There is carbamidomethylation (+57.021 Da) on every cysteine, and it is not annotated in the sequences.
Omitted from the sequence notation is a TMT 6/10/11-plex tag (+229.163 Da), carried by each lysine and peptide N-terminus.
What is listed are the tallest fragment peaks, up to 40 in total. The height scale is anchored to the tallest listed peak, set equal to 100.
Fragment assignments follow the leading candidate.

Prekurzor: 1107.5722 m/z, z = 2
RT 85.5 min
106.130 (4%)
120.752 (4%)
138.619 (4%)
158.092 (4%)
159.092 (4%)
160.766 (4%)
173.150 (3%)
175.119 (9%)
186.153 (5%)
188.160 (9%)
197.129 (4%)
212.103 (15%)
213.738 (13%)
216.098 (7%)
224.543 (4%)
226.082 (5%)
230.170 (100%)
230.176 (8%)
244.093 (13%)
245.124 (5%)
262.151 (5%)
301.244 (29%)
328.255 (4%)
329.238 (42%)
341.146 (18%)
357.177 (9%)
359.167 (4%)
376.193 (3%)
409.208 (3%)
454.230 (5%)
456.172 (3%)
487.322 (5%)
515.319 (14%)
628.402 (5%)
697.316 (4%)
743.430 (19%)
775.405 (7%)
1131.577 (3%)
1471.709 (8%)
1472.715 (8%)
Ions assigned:
175.119 → y1 +R
262.151 → y2 +S
376.193 → y3 +N
775.405 → y7
1131.577 → y10 +INE
1471.709 → y13 +PNE
329.238 → b1 +V
515.319 → b2 +W
628.402 → b3 +L
743.430 → b4 +D
158.092 → y1-NH3
245.124 → y2-NH3
359.167 → y3-NH3
301.244 → a1
487.322 → a2
341.146 → int. PNE
357.177 → int. NEI
454.230 → int. PNEI
456.172 → int. DPNE
697.316 → int. PNEINE
159.092 → imm. W
230.170 → intact tag
1472.715 → y13 13C
Rank 1: VWLDPNEINEIANTNSR
Match confidence: near certain
PTMs: only the fixed ones; Elemental formula: C93[13C]4H153N26[15N]O32; Monoisotopic mass: 2213.1279 Da; Share of listed intensity explained: 74%; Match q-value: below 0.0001; Protein: Large ribosomal subunit protein eL19 (RpL19, P36241); Neutral mass: 2213.130 Da; Order not fixed by the main ion series: P5-E7, I8-E10, I11-T14

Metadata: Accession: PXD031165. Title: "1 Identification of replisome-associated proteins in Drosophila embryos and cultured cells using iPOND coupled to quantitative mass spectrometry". The biological source of the sample is Drosophila melanogaster. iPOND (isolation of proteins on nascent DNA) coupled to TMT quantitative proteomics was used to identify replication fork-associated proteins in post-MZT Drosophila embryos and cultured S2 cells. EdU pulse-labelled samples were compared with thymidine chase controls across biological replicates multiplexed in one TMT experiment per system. Conditions of this sample: material: whole embryos; time: 3-5 h after egg laying (post-MZT); extract: iPOND streptavidin pull-down of EdU-labelled nascent chromatin; multiplexed conditions: EdU pulse and thymidine chase replicates. The sample was digested using trypsin. MS/MS fragmentation: HCD.